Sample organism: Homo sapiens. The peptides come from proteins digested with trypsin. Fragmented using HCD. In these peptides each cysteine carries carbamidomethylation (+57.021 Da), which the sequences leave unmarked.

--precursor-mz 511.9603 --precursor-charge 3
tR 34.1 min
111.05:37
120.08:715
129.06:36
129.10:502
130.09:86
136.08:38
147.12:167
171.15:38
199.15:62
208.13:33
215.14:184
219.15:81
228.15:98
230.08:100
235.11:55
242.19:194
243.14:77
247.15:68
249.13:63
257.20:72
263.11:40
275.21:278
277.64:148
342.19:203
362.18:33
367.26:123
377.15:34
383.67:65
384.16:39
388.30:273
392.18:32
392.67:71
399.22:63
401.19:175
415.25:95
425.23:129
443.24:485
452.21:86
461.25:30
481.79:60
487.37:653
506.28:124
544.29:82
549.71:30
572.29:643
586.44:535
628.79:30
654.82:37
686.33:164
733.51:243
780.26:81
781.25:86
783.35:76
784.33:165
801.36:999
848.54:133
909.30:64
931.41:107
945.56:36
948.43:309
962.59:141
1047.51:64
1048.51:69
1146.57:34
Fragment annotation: [(147.12, "y1 +K"), (275.21, "y2 +K"), (388.30, "y3 +L"), (487.37, "y4 +V"), (586.44, "y5 +V"), (733.51, "y6 +F"), (367.26, "y6^2"), (848.54, "y7 +D"), (962.59, "y8 +N"), (481.79, "y8^2"), (228.15, "b2 +RA"), (129.10, "y1-18"), (130.09, "y1-17"), (257.20, "y2-18"), (945.56, "y8-17"), (362.18, "internal DFV"), (377.15, "internal NDF"), (461.25, "internal DFVV"), (120.08, "F immonium")]
Top hit: RATLENDFVVLKK isolated at M+1
Chance of being right: 0.80
Lower-ranked matches: RATLEN[Deamidated]DFVVLKK (confidence 0.10)
Protein: Keratin, type II cytoskeletal 78 (KRT78, Q8N1N4)
Organism: Homo sapiens